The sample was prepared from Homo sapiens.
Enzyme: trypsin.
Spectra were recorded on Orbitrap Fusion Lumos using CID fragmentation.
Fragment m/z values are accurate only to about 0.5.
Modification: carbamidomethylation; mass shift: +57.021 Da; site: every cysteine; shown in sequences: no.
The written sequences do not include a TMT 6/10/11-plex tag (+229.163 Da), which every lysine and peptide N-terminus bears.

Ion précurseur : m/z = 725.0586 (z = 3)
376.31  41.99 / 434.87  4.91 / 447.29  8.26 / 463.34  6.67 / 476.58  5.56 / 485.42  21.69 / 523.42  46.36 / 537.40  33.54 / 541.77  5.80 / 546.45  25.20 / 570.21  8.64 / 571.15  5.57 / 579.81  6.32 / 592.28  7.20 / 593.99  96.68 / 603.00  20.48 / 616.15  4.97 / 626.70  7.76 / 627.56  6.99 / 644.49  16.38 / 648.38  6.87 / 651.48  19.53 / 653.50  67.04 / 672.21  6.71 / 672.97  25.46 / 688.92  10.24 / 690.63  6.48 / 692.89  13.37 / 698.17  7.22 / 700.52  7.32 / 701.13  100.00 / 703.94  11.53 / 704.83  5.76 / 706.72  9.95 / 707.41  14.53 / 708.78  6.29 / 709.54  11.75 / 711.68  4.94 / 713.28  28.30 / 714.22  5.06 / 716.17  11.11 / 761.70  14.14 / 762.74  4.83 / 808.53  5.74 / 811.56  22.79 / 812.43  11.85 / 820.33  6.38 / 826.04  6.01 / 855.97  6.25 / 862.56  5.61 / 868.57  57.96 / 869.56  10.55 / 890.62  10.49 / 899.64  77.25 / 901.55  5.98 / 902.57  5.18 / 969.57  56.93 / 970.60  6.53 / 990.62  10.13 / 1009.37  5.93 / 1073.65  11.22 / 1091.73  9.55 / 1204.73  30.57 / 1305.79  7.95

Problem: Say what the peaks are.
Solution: 376.31 is y1 +K, 523.42 is y2 +F, 651.48 is y3 +Q, 811.56 is y4 +C, 868.57 is y5 +G, 434.87 is y5++, 969.57 is y6 +T, 485.42 is y6++, 541.77 is y7++ +I, 862.56 is b6, 990.62 is b7 +Q, 1091.73 is b8 +T, 546.45 is b8++, 1204.73 is b9 +I, 603.00 is b9++, 1305.79 is b10 +T, 653.50 is b10++, 826.04 is b13++ +GCQ, 899.64 is b14++ +F, 1073.65 is b8-H2O, 537.40 is b8-H2O++, 593.99 is b9-H2O++, 644.49 is b10-H2O++, 672.97 is b11-H2O++, 890.62 is b14-H2O++, 812.43 is y4 iso1, 869.56 is y5 iso1, 970.60 is y6 iso1

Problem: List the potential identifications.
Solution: {"TITSETQTITGCQFK": "confident, 99%"}

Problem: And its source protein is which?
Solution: Isoform 2 of Zinc finger protein 64 (ZFP64, Q9NTW7-6), residues 86 to 100.